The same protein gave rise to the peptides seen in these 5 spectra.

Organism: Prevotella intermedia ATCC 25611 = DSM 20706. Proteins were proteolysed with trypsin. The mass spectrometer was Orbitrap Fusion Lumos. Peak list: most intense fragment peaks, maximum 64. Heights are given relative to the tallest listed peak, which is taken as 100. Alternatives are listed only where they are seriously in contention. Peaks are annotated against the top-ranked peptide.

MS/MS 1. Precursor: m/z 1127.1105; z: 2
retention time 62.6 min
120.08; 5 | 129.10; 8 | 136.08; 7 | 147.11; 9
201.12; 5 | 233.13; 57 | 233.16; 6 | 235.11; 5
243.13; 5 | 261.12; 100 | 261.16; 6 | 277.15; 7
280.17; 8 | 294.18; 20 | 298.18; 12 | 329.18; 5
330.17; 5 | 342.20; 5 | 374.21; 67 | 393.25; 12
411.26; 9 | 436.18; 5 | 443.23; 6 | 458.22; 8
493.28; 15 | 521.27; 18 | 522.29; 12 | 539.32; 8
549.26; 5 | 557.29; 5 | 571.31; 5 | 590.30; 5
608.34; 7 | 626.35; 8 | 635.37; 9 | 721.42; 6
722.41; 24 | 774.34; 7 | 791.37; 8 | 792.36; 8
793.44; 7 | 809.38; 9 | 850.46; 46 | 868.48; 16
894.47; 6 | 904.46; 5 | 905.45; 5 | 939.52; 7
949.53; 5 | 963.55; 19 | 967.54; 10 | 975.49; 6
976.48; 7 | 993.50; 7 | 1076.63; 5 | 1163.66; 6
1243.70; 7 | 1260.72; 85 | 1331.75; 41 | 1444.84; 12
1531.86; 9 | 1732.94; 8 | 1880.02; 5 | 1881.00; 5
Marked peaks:
120.08,F immonium
129.10,y1-H2O
136.08,Y immonium
147.11,y1
201.12,int SL
233.13,a2
233.16,int LF-CO
235.11,int FS
243.13,int LE
261.12,b2
261.16,int LF
277.15,y2-NH3
280.17,int PSI-H2O
294.18,y2
298.18,int PSI
329.18,int IGAS
330.17,int SLE
342.20,int LEV
374.21,b3
393.25,y3
411.26,int PSII
436.18,int FSNS
493.28,a4
521.27,b4
522.29,y4
539.32,int PSIIGA
590.30,b5-H2O
635.37,y5
722.41,y6
791.37,b7-H2O
792.36,b7-NH3
793.44,y7
809.38,b7
850.46,y8
904.46,b8-H2O
905.45,b8-H2O iso1
963.55,y9
975.49,b9-H2O
976.48,b9-NH3
993.50,b9
1076.63,y10
1163.66,y11
1260.72,y12
1331.75,y13
1444.84,y14
1531.86,y15
1732.94,y17
1880.02,y18
Potential peptides:
  PYLFSNSLAPSIIGASLEVFK (99%)

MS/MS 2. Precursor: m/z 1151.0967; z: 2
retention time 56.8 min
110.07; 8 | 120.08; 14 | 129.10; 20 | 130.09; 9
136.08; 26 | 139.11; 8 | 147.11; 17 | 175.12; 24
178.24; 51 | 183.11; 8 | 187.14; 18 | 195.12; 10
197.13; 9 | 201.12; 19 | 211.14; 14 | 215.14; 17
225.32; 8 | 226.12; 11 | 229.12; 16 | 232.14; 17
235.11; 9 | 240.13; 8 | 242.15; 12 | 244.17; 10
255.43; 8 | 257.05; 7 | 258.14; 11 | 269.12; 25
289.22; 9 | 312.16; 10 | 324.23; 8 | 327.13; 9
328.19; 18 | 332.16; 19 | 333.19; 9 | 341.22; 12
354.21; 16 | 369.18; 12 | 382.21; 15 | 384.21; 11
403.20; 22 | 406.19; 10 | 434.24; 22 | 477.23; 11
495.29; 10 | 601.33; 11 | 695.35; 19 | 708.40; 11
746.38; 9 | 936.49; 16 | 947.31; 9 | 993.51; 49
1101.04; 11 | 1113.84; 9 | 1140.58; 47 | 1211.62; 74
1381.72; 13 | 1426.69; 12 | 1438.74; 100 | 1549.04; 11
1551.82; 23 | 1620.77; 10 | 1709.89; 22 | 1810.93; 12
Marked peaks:
120.08,F immonium
136.08,Y immonium
175.12,y1
187.14,int TL-CO
197.13,int TL-H2O
201.12,int DI-CO
215.14,int TL
229.12,int DI
232.14,y2
242.15,int K[Acetyl]A
328.19,b3
333.19,y3
341.22,int LGK[Acetyl]
434.24,y4
695.35,y7
936.49,y10
993.51,y11
1140.58,y12
1211.62,y13
1381.72,y14
1438.74,y15
1551.82,y16
1709.89,y18
1810.93,y19
Potential peptides:
  VDIYTGTLGK[Acetyl]AFGGALGGFTTGR (90%)

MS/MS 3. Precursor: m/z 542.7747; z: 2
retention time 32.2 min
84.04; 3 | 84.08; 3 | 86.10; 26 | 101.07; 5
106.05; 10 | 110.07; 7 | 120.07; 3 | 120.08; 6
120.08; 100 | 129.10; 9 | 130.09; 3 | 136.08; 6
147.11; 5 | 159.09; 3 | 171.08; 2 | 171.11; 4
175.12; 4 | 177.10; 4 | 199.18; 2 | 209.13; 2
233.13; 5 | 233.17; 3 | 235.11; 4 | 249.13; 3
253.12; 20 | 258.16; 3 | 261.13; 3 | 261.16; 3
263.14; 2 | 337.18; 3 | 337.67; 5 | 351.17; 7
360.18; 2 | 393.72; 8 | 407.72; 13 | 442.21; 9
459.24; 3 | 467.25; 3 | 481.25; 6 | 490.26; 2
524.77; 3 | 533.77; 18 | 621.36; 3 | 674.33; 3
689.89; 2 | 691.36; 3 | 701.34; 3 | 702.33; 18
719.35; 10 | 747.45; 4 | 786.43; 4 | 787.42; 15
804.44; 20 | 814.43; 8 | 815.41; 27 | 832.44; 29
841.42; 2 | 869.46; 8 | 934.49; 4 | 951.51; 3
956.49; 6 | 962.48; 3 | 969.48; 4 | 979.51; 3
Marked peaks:
84.04,Q-NH3 immonium
86.10,L/I immonium
101.07,a1
106.05,y1
120.08,F immonium
136.08,Y immonium
233.13,int PY-CO
233.17,int LF-CO
235.11,y2-H2O
253.12,y2
261.13,int PY
261.16,int LF
351.17,b6-H2O++
360.18,b6++
407.72,b7-H2O++
442.21,b4-NH3
459.24,b4
481.25,b8-H2O++
490.26,b8++
533.77,parent-H2O++
691.36,a6
701.34,b6-H2O
702.33,b6-NH3
719.35,b6
804.44,a7
814.43,b7-H2O
815.41,b7-NH3
832.44,b7
869.46,y7
951.51,a8
956.49,y8
962.48,b8-NH3
979.51,b8
Potential peptides:
  QSSRPYLFS (99%)

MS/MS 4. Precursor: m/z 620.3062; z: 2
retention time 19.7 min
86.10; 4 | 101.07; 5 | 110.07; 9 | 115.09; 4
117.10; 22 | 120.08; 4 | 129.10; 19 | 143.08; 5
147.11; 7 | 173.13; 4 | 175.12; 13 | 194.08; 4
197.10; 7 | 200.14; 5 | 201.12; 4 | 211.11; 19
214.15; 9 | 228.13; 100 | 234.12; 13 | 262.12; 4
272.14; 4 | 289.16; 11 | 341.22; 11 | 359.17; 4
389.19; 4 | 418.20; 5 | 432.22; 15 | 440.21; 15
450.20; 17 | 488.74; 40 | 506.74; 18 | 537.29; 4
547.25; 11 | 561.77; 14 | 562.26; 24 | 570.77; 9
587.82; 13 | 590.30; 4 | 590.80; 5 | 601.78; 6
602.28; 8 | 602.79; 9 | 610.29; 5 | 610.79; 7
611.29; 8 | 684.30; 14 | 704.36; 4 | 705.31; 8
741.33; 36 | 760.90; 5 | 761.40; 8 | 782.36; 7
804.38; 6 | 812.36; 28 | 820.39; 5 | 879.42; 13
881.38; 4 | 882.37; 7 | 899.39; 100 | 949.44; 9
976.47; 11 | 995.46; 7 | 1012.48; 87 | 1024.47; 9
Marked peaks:
86.10,L/I immonium
101.07,Q immonium
110.07,H immonium
173.13,int IS-CO
200.14,a2
201.12,int IS
211.11,b2-NH3
228.13,b2
272.14,int DR
341.22,b3
432.22,y3
450.20,y8++
506.74,y9++
547.25,y4
561.77,y10-H2O++
562.26,y10-NH3++
570.77,y10++
684.30,y5
741.33,y6
812.36,y7
881.38,y8-H2O
882.37,y8-NH3
899.39,y8
995.46,y9-NH3
1012.48,y9
Potential peptides:
  VQISAGHDREQ (99%)

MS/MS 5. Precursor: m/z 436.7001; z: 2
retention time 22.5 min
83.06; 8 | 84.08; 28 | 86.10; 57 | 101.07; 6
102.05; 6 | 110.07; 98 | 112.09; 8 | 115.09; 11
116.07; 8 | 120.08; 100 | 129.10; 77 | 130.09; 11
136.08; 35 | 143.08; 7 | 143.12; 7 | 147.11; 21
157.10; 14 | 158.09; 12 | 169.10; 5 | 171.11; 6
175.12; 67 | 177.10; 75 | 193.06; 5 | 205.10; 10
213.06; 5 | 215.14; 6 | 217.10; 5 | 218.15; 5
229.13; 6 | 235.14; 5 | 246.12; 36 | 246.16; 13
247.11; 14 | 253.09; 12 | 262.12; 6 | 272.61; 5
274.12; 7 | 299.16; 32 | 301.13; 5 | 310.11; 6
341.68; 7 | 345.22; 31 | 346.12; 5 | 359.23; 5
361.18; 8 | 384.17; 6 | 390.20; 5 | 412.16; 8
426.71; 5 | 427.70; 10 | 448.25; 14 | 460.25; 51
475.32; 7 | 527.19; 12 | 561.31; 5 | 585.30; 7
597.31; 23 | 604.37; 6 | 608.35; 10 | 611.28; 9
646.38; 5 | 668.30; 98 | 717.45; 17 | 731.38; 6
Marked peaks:
112.09,R-NH3 immonium
120.08,F immonium
158.09,y1-NH3
175.12,y1
177.10,a2
205.10,b2
262.12,b3
427.70,parent-H2O++
448.25,y4
611.28,y5
668.30,y6
Potential peptides:
  GFGM[Dioxidation]SSVR (90%)

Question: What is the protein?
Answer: 2-amino-3-ketobutyrate coenzyme A ligase (kbl, A0A2G9II59).

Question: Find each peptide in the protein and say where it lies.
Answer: GFGMSSVR (72-79), VDIYTGTLGKAFGGALGGFTTGR (232-254), QSSRPYLFS (263-271), PYLFSNSLAPSIIGASLEVFK (267-287), VQISAGHDREQ (366-376).

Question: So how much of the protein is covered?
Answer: 67 of 395 residues; coverage 17%.